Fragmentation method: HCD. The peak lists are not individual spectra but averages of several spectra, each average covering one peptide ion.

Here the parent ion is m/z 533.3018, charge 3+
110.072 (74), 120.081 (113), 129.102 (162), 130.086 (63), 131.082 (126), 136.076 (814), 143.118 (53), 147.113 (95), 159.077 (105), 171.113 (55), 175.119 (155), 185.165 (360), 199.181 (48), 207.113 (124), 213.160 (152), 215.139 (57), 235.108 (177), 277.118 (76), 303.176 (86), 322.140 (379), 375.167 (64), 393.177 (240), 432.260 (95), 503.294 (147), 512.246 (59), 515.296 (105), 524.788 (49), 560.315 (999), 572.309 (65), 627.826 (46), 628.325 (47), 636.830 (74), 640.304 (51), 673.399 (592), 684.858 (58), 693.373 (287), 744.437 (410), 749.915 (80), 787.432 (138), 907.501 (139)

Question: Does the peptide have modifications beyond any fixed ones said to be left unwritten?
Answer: Modifications to report: none.

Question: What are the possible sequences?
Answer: VLLENNKLLEEQR
Estimated confidence: 99%
Other candidates: none

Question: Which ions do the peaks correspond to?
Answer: 185.165 [a2]; 693.373 [y11²⁺]; 175.119 [y1]; 213.160 [b2]; 787.432 [y6]; 515.296 [y8²⁺]; 303.176 [y2]; 749.915 [y12²⁺]; 636.830 [y10²⁺]; 572.309 [y9²⁺]; 684.858 [y11-NH3²⁺]; 628.325 [y10-NH3²⁺]; 627.826 [y10-H2O²⁺]

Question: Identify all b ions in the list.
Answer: b2.

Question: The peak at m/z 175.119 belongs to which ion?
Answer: What appears at m/z 175.119 is y1, namely the last residue (R), charge 1+.

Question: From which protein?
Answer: UvrABC system protein B (uvrB, P0A8F8), residues 273 to 285.